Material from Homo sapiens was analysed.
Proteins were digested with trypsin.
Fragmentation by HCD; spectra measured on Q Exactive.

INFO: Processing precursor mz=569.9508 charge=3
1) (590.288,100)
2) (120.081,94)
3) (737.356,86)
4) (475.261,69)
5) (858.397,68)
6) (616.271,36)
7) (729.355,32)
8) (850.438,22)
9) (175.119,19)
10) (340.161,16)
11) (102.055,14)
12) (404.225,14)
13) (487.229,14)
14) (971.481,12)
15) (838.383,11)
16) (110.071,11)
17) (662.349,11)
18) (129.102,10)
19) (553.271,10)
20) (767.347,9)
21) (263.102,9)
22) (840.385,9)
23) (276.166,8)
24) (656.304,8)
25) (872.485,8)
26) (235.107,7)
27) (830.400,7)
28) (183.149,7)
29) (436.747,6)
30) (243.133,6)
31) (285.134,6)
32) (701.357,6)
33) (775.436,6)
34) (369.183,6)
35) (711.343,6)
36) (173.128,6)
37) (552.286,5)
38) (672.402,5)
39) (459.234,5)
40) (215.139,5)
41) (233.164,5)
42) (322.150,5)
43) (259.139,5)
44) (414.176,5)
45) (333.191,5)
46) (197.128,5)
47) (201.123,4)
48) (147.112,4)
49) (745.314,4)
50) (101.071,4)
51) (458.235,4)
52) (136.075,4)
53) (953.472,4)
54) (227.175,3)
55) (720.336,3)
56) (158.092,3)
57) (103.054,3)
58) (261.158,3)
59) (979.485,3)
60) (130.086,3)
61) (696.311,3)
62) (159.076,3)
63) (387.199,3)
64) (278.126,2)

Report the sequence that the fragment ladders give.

Since the precursor at m/z 569.9508 has charge 3+, its neutral mass is 1706.831 Da.

y series (read from the C-terminus; start 19.018, water plus a proton):
y1 175.119: +156.101 = R
y2 276.166: +101.047 = T
y3 404.225: +128.059 = Q
y4 475.261: +71.036 = A
y5 590.288: +115.027 = D
y6 737.356: +147.068 = F
y7 850.438: +113.082 = L/I
y8 979.485: +129.047 = E
MH+ exceeds the last y ion by 728.35, corresponding to an unresolved gap

We read the b series from the N-terminus, starting from a proton (1.007):
b 340.161: +339.154 = an unresolved gap
b 487.229: +147.068 = F
b 616.271: +129.042 = E
b 729.355: +113.084 = L/I
b 858.397: +129.042 = E
b 971.481: +113.084 = L/I

Together the steps give [339.154 Da]FELELFDAQTR, with each open stretch written as its mass. Any L could be I.

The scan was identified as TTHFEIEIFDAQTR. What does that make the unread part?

TTH weighs 339.154, for the gap of 339.154.
The peptide's calculated mass is 1706.826 Da.

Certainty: 99%
Annotation:
| m/z | ion |
|---|---|
| 175.119 | y1+ |
| 276.166 | y2+ |
| 404.225 | y3+ |
| 475.261 | y4+ |
| 590.288 | y5+ |
| 737.356 | y6+ |
| 369.183 | y6++ |
| 850.438 | y7+ |
| 979.485 | y8+ |
| 340.161 | b3+ |
| 487.229 | b4+ |
| 616.271 | b5+ |
| 729.355 | b6+ |
| 858.397 | b7+ |
| 971.481 | b8+ |
| 158.092 | y1-NH3+ |
| 259.139 | y2-NH3+ |
| 387.199 | y3-NH3+ |
| 458.235 | y4-NH3+ |
| 720.336 | y6-NH3+ |
| 322.150 | b3-H2O+ |
| 711.343 | b6-H2O+ |
| 840.385 | b7-H2O+ |
| 953.472 | b8-H2O+ |
| 459.234 | a4+ |
| 701.357 | a6+ |
| 830.400 | a7+ |
| 215.139 | int. EI-CO |
| 233.164 | int. IF-CO |
| 235.107 | int. FD-CO |
| 243.133 | int. EI |
| 261.158 | int. IF |
| 263.102 | int. FD |
| 285.134 | int. HF |
| 414.176 | int. HFE |
| 101.071 | imm(Q) |
| 102.055 | imm(E) |
| 110.071 | imm(H) |
| 120.081 | imm(F) |
Further peaks fit a co-eluting peptide: C[+57.0215]LIHDGAAPISLEWK (3+), giving y1+ 147.112, y2+ 333.191, y5+ 662.349, b6+ 696.311, b7+ 767.347, y6+ 775.436, b8+ 838.383, y7+ 872.485